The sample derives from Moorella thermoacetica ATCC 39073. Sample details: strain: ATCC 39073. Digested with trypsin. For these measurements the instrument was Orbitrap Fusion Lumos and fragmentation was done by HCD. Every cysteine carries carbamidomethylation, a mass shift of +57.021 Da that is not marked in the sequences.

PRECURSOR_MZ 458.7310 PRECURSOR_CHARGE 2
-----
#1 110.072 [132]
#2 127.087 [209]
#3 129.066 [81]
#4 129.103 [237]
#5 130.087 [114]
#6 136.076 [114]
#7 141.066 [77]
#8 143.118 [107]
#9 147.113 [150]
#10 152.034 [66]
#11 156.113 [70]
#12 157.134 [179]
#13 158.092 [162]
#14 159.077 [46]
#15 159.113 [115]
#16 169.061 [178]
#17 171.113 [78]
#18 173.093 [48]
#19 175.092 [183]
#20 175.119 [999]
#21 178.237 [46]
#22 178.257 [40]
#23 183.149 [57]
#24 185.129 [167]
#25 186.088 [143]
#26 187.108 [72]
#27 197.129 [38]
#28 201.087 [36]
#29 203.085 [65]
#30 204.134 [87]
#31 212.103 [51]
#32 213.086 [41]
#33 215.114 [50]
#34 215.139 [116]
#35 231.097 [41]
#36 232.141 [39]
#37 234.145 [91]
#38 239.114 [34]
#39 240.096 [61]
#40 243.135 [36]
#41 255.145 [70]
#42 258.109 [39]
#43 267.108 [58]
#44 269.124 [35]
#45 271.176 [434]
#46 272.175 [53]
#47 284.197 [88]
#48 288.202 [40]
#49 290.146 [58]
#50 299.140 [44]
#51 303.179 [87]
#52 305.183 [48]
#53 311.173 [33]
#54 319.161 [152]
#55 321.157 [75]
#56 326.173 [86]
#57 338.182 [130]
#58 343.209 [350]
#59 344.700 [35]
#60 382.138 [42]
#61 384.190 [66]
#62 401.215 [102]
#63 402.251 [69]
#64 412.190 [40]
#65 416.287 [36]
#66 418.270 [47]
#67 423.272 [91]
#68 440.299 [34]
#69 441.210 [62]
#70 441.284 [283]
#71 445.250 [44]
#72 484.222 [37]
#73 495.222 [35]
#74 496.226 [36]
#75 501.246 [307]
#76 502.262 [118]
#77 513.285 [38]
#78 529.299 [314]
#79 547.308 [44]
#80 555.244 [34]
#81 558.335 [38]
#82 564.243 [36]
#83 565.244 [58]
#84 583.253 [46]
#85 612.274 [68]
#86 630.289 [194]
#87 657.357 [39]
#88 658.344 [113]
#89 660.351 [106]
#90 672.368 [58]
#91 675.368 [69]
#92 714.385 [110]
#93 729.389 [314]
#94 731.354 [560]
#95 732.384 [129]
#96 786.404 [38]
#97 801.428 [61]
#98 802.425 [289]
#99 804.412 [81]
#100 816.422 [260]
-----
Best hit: AMGQPIDGK
Certainty: probable, 85%
Runners-up: anything else (outside chance, 15%)
Backbone bonds with an ion: 6 of 8
Neutral mass: 915.447 Da
Interpreted peaks:
- 129.10: y1-H2O
- 130.09: y1-NH3
- 147.11: y1
- 175.09: a2
- 187.11: y2-NH3
- 203.09: b2
- 204.13: y2
- 319.16: y3
- 529.30: y5
- 657.36: y6
- 714.39: y7